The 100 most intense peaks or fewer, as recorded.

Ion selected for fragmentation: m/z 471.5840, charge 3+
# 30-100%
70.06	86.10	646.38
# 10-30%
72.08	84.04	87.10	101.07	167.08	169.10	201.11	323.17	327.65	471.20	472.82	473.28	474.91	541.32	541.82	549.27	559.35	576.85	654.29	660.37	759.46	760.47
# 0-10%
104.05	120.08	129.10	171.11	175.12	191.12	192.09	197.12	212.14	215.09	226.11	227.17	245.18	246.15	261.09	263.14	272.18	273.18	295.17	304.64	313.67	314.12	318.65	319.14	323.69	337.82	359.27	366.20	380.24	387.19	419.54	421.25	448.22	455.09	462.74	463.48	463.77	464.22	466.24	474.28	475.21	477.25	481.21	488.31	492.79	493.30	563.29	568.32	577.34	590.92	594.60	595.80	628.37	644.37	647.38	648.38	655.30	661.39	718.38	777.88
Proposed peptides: {"EMAPPQISAEVLK": "high, 99%"}
Mods: none | Calculated mass: 1411.7381 Da | Precursor mass error: -5.6 ppm | Matched intensity: 50% | Bond coverage: 8 of 12 | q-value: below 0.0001 | From protein: Chaperone protein DnaK (dnaK, Q88DU2) | Protein's organism: Pseudomonas putida | Precursor neutral mass: 1411.730 Da | Order taken from the database: E1-M2, P5-Q6, V11-K13
Ions assigned: 86.10 -> imm(L/I); 646.38 -> y6; 70.06 -> imm(P); 84.04 -> imm(E-H2O); 759.46 -> y7; 101.07 -> imm(Q); 654.29 -> b6; 87.10 -> imm(L/I) isotope; 541.32 -> y10++; 541.82 -> y10++ isotope; 72.08 -> imm(V); 559.35 -> y5; 760.47 -> y7 isotope; 314.12 -> b3-H2O; 647.38 -> y6 isotope; 492.79 -> y9++; 380.24 -> y7++; 323.69 -> y6++; 104.05 -> imm(M); 359.27 -> y3; 568.32 -> y11-NH3++; 261.09 -> b2; 488.31 -> y4; 648.38 -> y6 2nd isotope; 129.10 -> y1-H2O; 628.37 -> y6-H2O

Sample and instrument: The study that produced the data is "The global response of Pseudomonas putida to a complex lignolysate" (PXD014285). The material is from Pseudomonas putida KT2440. Sample details: strain: KT2440; material: cell pellet; time: 10 hours. The proteins were cleaved with trypsin. Which instrument? 6550 iFunnel Q-TOF LC/MS.